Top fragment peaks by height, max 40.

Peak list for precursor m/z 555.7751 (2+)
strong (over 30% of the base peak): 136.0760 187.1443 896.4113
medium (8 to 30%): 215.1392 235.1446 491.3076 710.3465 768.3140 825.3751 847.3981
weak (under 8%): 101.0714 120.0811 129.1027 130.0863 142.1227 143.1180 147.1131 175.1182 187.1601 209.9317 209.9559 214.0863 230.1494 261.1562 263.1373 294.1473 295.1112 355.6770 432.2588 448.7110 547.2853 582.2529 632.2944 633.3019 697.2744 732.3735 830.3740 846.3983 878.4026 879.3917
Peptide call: TIADYDREK [high]
Mods: none; Precursor error: +0.3 ppm; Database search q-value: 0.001; Protein match: Ferredoxin--NADP(+) reductase subunit alpha (CD630_15360, Q18C55); Protein positions: 49-57; Peptide ends: one end was not made by the enzyme; Order not fixed by the main ion series: T1-I2, R7-E8
Fragment ions: {"y1-H2O": 129.1027, "y1-NH3": 130.0863, "Y immonium": 136.0760, "y1": 147.1131, "a2": 187.1443, "b2": 215.1392, "y5++": 355.6770, "y3": 432.2588, "y7++": 448.7110, "y4": 547.2853, "y5": 710.3465, "y6": 825.3751, "y7-H2O": 878.4026, "y7-NH3": 879.3917, "y7": 896.4113}

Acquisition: Species: Clostridioides difficile 630. Recorded for this sample: strain: 630; material: spores; extract: total spore proteins, urea 8 M. Proteins were subjected to digestion with trypsin. Acquired on Q Exactive HF with HCD.